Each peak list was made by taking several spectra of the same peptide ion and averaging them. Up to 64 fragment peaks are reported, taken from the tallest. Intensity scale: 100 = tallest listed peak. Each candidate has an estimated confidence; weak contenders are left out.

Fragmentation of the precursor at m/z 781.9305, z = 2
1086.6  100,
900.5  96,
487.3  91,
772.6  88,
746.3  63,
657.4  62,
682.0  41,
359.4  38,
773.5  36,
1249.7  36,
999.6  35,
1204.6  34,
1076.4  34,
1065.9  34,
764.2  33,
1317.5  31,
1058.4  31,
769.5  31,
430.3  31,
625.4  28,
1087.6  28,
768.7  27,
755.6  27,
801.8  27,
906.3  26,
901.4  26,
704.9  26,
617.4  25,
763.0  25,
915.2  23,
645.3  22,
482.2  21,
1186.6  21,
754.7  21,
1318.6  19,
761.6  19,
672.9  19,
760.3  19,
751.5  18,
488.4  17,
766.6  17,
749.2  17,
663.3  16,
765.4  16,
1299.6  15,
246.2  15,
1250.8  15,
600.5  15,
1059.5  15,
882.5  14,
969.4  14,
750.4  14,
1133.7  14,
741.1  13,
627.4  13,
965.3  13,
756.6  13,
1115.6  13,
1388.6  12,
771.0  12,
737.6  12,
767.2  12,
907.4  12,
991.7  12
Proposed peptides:
#1 SLLYSVQDGLGALAR - very strong, 99%
Mods: none | Calculated monoisotopic mass: 1561.8464 Da | Matched intensity: 46% | Bond coverage: 11 of 14 | Protein's organism: Schizosaccharomyces pombe | Order not shown by the fragments: S1-L2, Q7-D8, A14-R15
Fragment assignments: y2 = 246.2; y3 = 359.4; y4 = 430.3; y5 = 487.3; y5 M+1 = 488.4; y6 = 600.5; y12 2+ = 625.4; b6-H2O = 645.3; y7 = 657.4; b6 = 663.3; y13 2+ = 682.0; y9-H2O = 882.5; y9 = 900.5; y9 M+1 = 901.4; y10 = 999.6; y11 = 1086.6; y11 M+1 = 1087.6; b11-H2O = 1115.6; b11 = 1133.7; b12-H2O = 1186.6; b12 = 1204.6; y12 = 1249.7; y12 M+1 = 1250.8

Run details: Sample origin: Schizosaccharomyces pombe. Note that fragmentation was by CID. The fragment scans are low resolution (about ±0.5 m/z).